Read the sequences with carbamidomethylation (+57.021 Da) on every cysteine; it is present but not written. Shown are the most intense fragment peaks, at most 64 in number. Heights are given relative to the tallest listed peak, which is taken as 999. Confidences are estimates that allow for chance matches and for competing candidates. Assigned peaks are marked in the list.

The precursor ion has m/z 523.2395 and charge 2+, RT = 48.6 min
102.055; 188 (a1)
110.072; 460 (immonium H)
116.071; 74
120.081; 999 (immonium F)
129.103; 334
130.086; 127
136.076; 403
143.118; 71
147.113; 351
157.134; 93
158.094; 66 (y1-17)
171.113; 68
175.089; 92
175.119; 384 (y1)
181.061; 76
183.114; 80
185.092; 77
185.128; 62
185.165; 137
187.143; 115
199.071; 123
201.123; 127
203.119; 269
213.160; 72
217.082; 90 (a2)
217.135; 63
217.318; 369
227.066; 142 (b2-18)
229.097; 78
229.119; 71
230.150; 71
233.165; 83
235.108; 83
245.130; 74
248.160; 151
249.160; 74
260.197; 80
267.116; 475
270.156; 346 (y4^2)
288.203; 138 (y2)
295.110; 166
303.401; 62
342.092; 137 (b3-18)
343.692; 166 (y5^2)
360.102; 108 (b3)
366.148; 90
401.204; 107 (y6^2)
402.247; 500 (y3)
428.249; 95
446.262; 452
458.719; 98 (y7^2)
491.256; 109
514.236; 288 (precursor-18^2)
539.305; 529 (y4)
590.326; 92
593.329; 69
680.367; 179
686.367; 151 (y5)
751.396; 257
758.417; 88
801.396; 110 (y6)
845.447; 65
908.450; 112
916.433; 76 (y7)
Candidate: EDDFHNLR
Posterior probability: 0.99
Mods: none
Elemental formula: C44H64N14O16
Mass error: +1.9 ppm
Bond coverage: 7 of 7
Protein: Mucin-13 (Muc13, P19467)
Location: 524-531
Species: Mus musculus
Precursor neutral mass: 1044.464 Da
Termini: one end was not made by the enzyme

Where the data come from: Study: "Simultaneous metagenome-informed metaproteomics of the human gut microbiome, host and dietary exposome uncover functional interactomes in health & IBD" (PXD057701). Organisms in this study: Homo sapiens and Mus musculus. Digestion of the proteins employed trypsin. Fragmentation type: HCD.